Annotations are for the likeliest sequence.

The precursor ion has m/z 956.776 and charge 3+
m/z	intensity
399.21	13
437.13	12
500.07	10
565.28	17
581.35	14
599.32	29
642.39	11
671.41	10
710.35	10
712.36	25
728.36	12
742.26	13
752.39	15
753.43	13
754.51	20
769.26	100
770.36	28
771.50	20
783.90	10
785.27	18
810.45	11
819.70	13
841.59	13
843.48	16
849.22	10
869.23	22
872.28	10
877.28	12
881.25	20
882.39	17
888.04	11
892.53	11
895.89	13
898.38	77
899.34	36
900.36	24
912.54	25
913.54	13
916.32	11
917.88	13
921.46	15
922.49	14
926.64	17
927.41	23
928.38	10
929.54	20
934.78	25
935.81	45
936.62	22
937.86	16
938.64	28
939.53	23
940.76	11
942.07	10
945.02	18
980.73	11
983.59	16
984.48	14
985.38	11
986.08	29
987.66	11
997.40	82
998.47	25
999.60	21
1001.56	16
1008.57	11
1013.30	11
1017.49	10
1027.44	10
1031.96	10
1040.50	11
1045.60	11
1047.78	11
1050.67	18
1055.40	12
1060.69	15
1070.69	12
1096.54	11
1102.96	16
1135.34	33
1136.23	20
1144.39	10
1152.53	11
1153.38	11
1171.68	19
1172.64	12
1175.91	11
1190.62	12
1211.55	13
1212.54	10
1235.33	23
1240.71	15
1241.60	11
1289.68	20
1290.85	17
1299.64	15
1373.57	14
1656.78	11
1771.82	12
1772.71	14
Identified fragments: 437.13 -> y3; 565.28 -> y4; 712.36 -> y5; 769.26 -> y6; 898.38 -> y7; 997.40 -> y8; 1096.54 -> y9; 1211.55 -> y10; 1070.69 -> y19(2+); 1135.34 -> y20(2+); 1235.33 -> y22(2+); 399.21 -> b4; 599.32 -> b6; 728.36 -> b7; 843.48 -> b8; 1299.64 -> b13; 1656.78 -> b16; 1771.82 -> b17; 935.81 -> b18(2+); 1289.68 -> b24(2+); 581.35 -> b6-18; 710.35 -> b7-18; 1040.50 -> b11-18; 770.36 -> y6 isotope; 899.34 -> y7 isotope; 998.47 -> y8 isotope; 1212.54 -> y10 isotope; 1772.71 -> b17 isotope
Best hit: EGVITVEDGTGLQDELDVVEGM[Oxidation]QFDR selected as M+1 - probable
Calculated mass: 2866.3178 Da
Bond coverage: 14 of 25
Measured neutral mass: 2867.306 Da (M+1 peak)
Residues whose order the peaks leave open: E1-I4, T5-V6, G9-Q13, D14-L16, D25-R26

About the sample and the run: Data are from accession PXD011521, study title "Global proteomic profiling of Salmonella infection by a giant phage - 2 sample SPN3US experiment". Cells pelleted and boiled in SDS buffer; SDS-PAGE with six gel slices per lane; TCEP reduction, iodoacetamide alkylation, trypsin digestion; label-free HPLC-ESI-MS/MS on an LTQ Orbitrap Velos Pro. The digestion used trypsin. What were the spectra measured on? LTQ Orbitrap Velos. Fragment tolerance: 0.5 m/z.